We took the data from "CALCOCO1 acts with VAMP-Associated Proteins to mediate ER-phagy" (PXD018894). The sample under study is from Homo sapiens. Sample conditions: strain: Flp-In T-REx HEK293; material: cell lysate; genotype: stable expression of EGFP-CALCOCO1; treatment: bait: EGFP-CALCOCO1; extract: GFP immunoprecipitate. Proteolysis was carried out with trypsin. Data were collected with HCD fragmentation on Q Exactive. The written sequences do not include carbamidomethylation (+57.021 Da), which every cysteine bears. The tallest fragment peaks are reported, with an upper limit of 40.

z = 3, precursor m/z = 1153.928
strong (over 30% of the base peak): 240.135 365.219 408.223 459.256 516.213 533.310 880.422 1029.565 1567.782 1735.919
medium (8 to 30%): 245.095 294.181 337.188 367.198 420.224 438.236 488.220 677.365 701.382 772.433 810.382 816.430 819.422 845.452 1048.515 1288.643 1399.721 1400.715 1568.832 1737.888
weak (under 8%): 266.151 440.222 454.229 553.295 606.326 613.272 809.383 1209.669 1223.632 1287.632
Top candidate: M[Oxidation]PEAAPPVAPAPAAPTPAAPAPAPSWPLSSSVPSQK (0.90)
Modified residues: oxidation on M1
Molecular formula: C157H243N39O47S
Share of listed intensity explained: 78%
Cleavages seen: 12 of 35
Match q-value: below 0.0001
Organism: Homo sapiens
Order taken from the database: M1-P2, E3-A5, P7-V8, P10-A11, P12-A14, P15-A19, P20-A23, P24-W26, P27-L28, S29-V32, P33-K36
Fragment annotation:
240.135 AAP internal
245.095 b2
266.151 APP internal
294.181 PPV internal
337.188 AAPP internal
365.219 APPV internal
367.198 APTP internal
408.223 PAPAA internal
438.236 PAAPT internal
459.256 y4
488.220 a5
516.213 b5
533.310 PPVAPA internal
613.272 b6
809.383 b8
816.430 b9-64
819.422 y8
880.422 b9
1029.565 y10
1048.515 b11
1287.632 b14
1288.643 b14 M+1
1399.721 y13
1400.715 y13 M+1
1735.919 y17